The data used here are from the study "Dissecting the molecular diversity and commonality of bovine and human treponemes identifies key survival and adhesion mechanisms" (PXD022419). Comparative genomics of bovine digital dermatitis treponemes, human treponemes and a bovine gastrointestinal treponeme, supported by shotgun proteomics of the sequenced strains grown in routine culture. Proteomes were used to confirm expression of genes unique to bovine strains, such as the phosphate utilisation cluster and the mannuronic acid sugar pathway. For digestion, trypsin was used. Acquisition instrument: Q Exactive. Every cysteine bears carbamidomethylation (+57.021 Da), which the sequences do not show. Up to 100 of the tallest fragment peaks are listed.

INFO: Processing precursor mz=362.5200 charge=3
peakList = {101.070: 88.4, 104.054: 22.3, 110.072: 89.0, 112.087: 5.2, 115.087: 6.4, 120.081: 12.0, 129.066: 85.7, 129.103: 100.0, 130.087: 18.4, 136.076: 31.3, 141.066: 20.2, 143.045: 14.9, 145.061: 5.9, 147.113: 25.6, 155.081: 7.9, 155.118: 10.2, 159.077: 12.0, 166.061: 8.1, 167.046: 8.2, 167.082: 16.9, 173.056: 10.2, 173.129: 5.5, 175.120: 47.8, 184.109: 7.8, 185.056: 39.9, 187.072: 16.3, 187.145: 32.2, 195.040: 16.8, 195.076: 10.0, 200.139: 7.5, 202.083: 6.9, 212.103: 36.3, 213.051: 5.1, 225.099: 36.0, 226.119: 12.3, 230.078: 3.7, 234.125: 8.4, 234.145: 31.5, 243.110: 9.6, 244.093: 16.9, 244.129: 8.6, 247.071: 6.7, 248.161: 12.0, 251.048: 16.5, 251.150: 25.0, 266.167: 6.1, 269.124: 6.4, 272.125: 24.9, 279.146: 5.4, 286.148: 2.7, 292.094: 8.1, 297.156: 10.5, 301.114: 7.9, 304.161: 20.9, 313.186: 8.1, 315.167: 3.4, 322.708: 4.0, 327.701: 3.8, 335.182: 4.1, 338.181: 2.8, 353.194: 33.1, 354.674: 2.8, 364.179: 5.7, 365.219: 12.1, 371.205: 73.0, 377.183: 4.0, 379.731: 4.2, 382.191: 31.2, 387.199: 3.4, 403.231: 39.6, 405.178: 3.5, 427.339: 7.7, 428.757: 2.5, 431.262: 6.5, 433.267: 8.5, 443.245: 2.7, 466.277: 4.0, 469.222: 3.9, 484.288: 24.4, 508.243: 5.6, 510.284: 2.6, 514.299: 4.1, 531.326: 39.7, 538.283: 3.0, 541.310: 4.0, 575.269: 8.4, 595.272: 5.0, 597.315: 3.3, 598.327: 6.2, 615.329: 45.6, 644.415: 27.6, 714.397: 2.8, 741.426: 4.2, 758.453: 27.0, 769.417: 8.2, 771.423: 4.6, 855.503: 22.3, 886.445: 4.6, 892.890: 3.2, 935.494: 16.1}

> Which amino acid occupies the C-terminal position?
K (lysine).

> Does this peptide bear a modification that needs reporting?
No modification to report.

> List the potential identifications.
  AGADGVMIHSK - firm

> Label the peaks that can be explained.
[(147.113, "y1 +K"), (234.145, "y2 +S"), (371.205, "y3 +H"), (484.288, "y4 +I"), (615.329, "y5 +M"), (714.397, "y6 +V"), (771.423, "y7 +G"), (886.445, "y8 +D"), (129.066, "b2 +AG"), (129.103, "y1-H2O"), (130.087, "y1-NH3"), (353.194, "y3-H2O"), (466.277, "y4-H2O"), (597.315, "y5-H2O"), (101.070, "a2"), (244.093, "int GAD"), (272.125, "int DGV"), (301.114, "int GADG"), (338.181, "int IHS"), (382.191, "int MIH"), (469.222, "int MIHS"), (104.054, "immonium M"), (110.072, "immonium H")]
Probably co-isolated: DNPNIKVER (3+), giving y1 175.120, b2 230.078, y2 304.161, y3 403.231, y4 531.326, y6 758.453, y7 855.503